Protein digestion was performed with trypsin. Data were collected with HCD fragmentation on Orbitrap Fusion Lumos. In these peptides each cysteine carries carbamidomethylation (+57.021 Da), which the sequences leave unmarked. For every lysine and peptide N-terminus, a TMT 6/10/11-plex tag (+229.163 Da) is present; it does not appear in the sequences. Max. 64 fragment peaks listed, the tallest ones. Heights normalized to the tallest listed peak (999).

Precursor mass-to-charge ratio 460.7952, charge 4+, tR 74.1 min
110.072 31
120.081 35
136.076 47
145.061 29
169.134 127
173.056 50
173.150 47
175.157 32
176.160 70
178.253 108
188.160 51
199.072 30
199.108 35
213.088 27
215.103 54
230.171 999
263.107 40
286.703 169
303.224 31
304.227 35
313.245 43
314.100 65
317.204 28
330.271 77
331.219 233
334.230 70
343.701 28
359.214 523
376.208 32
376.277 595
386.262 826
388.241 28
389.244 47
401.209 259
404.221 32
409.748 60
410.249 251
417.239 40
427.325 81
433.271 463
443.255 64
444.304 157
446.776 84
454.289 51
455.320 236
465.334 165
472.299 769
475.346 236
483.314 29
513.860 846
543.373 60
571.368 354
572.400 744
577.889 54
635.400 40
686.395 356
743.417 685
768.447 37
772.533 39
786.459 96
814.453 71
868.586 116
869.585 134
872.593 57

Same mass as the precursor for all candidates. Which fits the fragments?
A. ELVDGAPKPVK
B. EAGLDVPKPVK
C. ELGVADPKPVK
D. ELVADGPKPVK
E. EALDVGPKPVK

Option A.

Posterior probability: 99%
Peak annotations:
- 145.061: internal-DG-28
- 173.056: internal-DG
- 215.103: internal-VD
- 230.171: whole tag
- 286.703: y3^2
- 331.219: a1
- 359.214: b1
- 376.277: y1
- 427.325: internal-PK-28
- 444.304: a2
- 454.289: b2-18
- 455.320: internal-PK
- 465.334: y4^2
- 472.299: b2
- 475.346: y2
- 513.860: y5^2
- 543.373: a3
- 571.368: b3
- 572.400: y3
- 577.889: y7^2
- 635.400: y8^2
- 686.395: b4
- 743.417: b5
- 786.459: a6
- 814.453: b6